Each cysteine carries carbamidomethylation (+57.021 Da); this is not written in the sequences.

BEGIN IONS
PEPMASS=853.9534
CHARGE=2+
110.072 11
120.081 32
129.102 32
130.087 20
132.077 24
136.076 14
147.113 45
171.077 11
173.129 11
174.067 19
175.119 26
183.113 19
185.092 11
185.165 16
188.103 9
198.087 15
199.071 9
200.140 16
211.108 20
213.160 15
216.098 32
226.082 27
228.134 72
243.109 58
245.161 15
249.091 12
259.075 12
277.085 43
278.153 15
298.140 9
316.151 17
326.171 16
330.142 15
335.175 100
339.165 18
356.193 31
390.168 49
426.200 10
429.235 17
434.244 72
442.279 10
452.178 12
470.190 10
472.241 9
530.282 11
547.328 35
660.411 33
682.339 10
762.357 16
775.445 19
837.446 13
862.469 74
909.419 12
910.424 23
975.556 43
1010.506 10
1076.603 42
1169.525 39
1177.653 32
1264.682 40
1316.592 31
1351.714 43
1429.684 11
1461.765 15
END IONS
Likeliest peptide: INQSSTTLSDLLVGMK - firm
Modifications: none | Precursor mass error: +0.1 ppm | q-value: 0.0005 | Measured neutral mass: 1705.892 Da
Peak assignments: 129.102 (y1-H2O), 130.087 (y1-NH3), 147.113 (y1), 185.165 (internal-LV-CO), 188.103 (internal-QS-CO), 198.087 (internal-QS-H2O), 200.140 (a2), 211.108 (b2-NH3), 213.160 (internal-LV), 216.098 (internal-QS), 228.134 (b2), 243.109 (internal-NQ), 278.153 (y2), 298.140 (internal-LSD-H2O), 316.151 (internal-LSD), 330.142 (internal-NQS), 335.175 (y3), 339.165 (b3-NH3), 356.193 (b3), 426.200 (b4-NH3), 429.235 (internal-LSDL), 434.244 (y4), 547.328 (y5), 660.411 (y6), 775.445 (y7), 862.469 (y8), 975.556 (y9), 1076.603 (y10), 1177.653 (y11), 1264.682 (y12), 1351.714 (y13), 1461.765 (y14-H2O)

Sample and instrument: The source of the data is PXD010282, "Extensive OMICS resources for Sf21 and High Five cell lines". The study covers Spodoptera frugiperda and Trichoplusia ni. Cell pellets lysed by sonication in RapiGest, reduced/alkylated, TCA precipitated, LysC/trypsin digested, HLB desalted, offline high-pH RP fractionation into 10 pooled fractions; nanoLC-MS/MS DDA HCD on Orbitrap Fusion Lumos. The peptides result from digestion with trypsin. These are deconvoluted peaks, so an ion of higher charge, the precursor included, can appear at its 1+ m/z.